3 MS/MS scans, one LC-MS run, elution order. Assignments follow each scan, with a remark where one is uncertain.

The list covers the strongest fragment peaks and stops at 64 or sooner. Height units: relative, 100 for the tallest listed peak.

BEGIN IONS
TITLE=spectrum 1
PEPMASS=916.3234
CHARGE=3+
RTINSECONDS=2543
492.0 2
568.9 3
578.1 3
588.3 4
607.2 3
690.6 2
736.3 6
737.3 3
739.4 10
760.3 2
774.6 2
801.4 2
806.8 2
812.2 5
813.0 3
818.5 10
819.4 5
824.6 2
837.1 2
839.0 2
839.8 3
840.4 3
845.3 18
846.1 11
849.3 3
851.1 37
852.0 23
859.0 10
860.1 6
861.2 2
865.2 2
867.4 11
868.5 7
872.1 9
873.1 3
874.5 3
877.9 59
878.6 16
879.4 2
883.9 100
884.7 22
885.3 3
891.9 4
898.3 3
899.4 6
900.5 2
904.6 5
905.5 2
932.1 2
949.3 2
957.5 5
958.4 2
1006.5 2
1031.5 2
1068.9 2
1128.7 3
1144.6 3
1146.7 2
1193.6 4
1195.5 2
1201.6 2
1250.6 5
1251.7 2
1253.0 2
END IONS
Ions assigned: precursor-H3PO4+++ = 883.9 | y17-H2O+++ = 739.4 | y6+ = 736.3 | b14++ = 899.4 | b20++ = 1250.6 | b16-H3PO4++ = 957.5 | b10-H3PO4++ = 568.9 | y5+ = 607.2 | y6+ M+1 = 737.3 | y19++ = 1195.5 | y20++ = 1253.0 | b20-H3PO4++ = 1201.6
Match: KNDGVKES[Phospho]S[Phospho]ES[Phospho]T[Phospho]NTTIEDEDTK
Chance of being right: 20%
Alternative assignments: KNDGVKES[Phospho]S[Phospho]ES[Phospho]TNT[Phospho]TIEDEDTK 20%; KNDGVKES[Phospho]S[Phospho]EST[Phospho]NT[Phospho]TIEDEDTK 10%; KNDGVKES[Phospho]S[Phospho]ES[Phospho]TNTT[Phospho]IEDEDTK 10%
Same sequence; the site is what is uncertain.

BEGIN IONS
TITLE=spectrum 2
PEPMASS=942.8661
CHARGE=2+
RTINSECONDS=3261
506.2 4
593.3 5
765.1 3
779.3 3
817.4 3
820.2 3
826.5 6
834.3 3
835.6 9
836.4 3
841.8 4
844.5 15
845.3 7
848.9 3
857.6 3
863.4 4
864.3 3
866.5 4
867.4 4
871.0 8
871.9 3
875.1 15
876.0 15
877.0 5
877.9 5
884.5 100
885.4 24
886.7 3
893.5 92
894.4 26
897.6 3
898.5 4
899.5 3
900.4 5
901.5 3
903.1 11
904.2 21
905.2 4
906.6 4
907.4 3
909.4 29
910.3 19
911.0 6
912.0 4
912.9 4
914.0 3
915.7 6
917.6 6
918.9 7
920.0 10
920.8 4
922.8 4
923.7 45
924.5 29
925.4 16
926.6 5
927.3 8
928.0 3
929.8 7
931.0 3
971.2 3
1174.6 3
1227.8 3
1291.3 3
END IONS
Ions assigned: precursor-H3PO4++ = 893.5 | y9+ = 923.7 | y9+ M+1 = 924.5 | y5+ = 593.3 | y8+ = 866.5 | b8-H3PO4+ = 863.4 | y4+ = 506.2 | b12+ = 1291.3 | a7+ = 820.2 | y7+ = 779.3
Match: T[Phospho]HSTSS[Phospho]SIGSGESPFSR with an M+1 precursor
Chance of being right: 10%
Alternative assignments: THS[Phospho]TSS[Phospho]SIGSGESPFSR with an M+1 precursor 10%; T[Phospho]HSTS[Phospho]SSIGSGESPFSR with an M+1 precursor 5%; THS[Phospho]TS[Phospho]SSIGSGESPFSR with an M+1 precursor 5%
Same sequence; the site is what is uncertain.

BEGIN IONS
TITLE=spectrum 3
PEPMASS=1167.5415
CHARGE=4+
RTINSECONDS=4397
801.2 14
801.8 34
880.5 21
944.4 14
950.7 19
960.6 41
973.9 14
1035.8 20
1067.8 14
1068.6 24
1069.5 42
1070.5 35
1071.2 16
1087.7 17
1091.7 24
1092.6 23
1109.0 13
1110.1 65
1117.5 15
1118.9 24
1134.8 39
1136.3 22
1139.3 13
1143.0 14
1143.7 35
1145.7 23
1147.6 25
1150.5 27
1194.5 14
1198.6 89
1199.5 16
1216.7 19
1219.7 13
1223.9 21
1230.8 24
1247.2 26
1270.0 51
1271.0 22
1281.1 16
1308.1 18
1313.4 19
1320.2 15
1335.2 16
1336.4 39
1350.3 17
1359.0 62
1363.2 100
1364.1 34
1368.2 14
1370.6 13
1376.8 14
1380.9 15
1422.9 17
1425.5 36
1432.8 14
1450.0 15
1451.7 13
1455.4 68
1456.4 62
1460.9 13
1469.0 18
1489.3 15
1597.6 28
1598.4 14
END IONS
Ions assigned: -
Match: not identified

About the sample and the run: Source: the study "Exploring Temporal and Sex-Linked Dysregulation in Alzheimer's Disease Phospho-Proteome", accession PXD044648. Species: Mus musculus. The sample: material: hippocampus; time: 9 months of age; extract: TiO2-enriched phosphopeptides. Digestion was done with trypsin. Acquisition details: instrument LTQ Orbitrap Elite, fragmentation CID. MS2 resolution: low (0.5 m/z tolerance).